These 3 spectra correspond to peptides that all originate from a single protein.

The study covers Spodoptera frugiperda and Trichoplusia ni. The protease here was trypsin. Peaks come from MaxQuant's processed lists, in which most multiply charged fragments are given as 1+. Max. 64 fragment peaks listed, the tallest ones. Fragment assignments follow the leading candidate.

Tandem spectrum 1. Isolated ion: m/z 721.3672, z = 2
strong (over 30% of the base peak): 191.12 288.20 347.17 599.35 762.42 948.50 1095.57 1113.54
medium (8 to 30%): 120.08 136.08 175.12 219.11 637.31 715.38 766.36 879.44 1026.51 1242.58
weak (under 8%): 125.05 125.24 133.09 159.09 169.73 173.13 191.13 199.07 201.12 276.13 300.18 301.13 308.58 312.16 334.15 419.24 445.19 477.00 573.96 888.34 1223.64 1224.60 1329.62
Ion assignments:
- 175.12: y1 +R
- 288.20: y2 +L
- 599.35: y5 +PVD
- 300.18: y5++
- 762.42: y6 +Y
- 948.50: y7 +W
- 1095.57: y8 +F
- 1223.64: y9 +Q
- 219.11: b2 +AF
- 347.17: b3 +Q
- 191.12: a2
- 276.13: FQ internal
- 312.16: PVD internal
- 334.15: FW internal
- 120.08: imm F
- 136.08: imm Y
- 159.09: imm W
Plausible peptides:
#1 AFQFWYPVDLR	99%

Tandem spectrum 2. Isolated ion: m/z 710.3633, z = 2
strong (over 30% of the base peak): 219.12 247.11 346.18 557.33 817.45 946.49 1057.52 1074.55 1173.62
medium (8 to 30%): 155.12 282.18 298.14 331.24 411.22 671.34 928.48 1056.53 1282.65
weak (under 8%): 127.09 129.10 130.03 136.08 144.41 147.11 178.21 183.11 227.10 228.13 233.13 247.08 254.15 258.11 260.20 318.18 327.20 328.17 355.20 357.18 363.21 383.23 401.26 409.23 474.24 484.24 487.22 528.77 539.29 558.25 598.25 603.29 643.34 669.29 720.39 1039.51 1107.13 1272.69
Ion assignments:
- 147.11: y1 +K
- 260.20: y2 +L
- 331.24: y3 +A
- 557.33: y5 +PE
- 720.39: y6 +Y
- 817.45: y7 +P
- 409.23: y7++
- 946.49: y8 +E
- 1074.55: y9 +Q
- 1173.62: y10 +V
- 1272.69: y11 +V
- 247.11: b2 +M[+15.9949]V
- 346.18: b3 +V
- 474.24: b4 +Q
- 129.10: y1-H2O
- 928.48: y8-H2O
- 1056.53: y9-H2O
- 1057.52: y9-NH3
- 528.77: y9-H2O++
- 183.11: b2-CH4SO
- 282.18: b3-CH4SO
- 328.17: b3-H2O
- 219.12: a2
- 318.18: a3
- 227.10: EP internal
- 228.13: VQ internal
- 258.11: QE internal
- 298.14: PEA internal
- 327.20: VVQ internal
- 357.18: VQE internal
- 411.22: PEAL internal
- 487.22: EPYP internal
- 558.25: PYPEA internal
- 671.34: PYPEAL internal
- 136.08: imm Y
Plausible peptides:
#1 M[+15.9949]VVQEPYPEALK	99%

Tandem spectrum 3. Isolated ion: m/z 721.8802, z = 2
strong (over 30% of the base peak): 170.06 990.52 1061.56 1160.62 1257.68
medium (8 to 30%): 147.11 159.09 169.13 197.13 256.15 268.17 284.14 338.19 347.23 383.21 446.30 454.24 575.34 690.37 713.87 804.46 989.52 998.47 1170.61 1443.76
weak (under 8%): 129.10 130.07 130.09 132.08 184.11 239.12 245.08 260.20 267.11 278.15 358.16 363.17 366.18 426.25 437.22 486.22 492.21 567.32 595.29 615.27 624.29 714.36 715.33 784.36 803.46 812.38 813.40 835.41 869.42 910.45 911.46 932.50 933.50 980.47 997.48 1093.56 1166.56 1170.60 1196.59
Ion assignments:
- 147.11: y1 +K
- 260.20: y2 +I
- 347.23: y3 +S
- 446.30: y4 +V
- 575.34: y5 +E
- 690.37: y6 +D
- 803.46: y7 +I
- 932.50: y8 +E
- 989.52: y9 +G
- 284.14: b2 +WP
- 383.21: b3 +V
- 129.10: y1-H2O
- 130.09: y1-NH3
- 256.15: a2
- 268.17: PVA internal
- 358.16: EID internal
- 567.32: PVAGEI internal
- 159.09: imm W
Plausible peptides:
#1 WPVAGEIDEVSIK	99%

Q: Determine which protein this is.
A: leucine--tRNA ligase (LOC113508534, A0A7E5X4Q3, Trichoplusia ni).

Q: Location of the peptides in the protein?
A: MVVQEPYPEALK (266-277), AFQFWYPVDLR (659-669), WPVAGEIDEVSIK (883-895).

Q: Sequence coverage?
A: They account for 36 of the protein's 1176 residues (3%).